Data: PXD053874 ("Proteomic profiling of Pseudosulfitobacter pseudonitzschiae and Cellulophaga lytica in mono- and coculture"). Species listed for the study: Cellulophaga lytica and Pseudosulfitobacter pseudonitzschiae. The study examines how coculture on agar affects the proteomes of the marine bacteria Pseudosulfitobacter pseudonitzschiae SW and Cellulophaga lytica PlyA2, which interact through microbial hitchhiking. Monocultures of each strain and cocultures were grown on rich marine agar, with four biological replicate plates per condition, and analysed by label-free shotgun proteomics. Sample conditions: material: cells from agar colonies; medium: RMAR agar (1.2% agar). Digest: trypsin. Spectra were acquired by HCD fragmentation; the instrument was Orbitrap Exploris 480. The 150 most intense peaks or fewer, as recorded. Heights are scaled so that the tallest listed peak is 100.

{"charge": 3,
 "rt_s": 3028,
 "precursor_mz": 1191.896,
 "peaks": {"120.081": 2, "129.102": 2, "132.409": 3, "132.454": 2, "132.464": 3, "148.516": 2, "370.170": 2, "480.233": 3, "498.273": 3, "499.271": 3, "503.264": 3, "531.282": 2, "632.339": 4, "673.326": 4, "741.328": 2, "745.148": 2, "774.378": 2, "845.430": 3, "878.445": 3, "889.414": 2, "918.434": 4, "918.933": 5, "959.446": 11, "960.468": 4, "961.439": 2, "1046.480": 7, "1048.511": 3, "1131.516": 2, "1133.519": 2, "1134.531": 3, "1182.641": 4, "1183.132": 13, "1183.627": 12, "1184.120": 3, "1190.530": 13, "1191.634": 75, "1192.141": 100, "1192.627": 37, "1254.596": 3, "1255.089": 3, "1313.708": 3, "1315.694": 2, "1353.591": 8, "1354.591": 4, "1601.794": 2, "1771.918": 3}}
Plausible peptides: {"SSLGWYLASTPLEFADPSGQLYGSSPDDTENLR": "fairly high"}
Chemical formula: C158H233N39O56; Matched intensity: 19%; Bond coverage: 9 of 32; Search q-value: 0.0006; Measured neutral mass: 3572.666 Da; Order taken from the database: S1-A8, S9-T10, P11-D16, P17-L21, Y22-G23, P26-D28, E30-R33
Ion assignments: 959.446 [y8] | 1353.591 [y12] | 1046.480 [y9] | 918.933 [y17++ M+1] | 918.434 [y17++] | 632.339 [y5] | 1354.591 [y12 M+1] | 673.326 [int PLEFAD] | 1255.089 [y23++ M+1] | 1048.511 [b10-H2O] | 1134.531 [y10 M+1] | 480.233 [y8++] | 1254.596 [y23++] | 878.445 [b8] | 120.081 [F immonium] | 1133.519 [y10] | 531.282 [y4]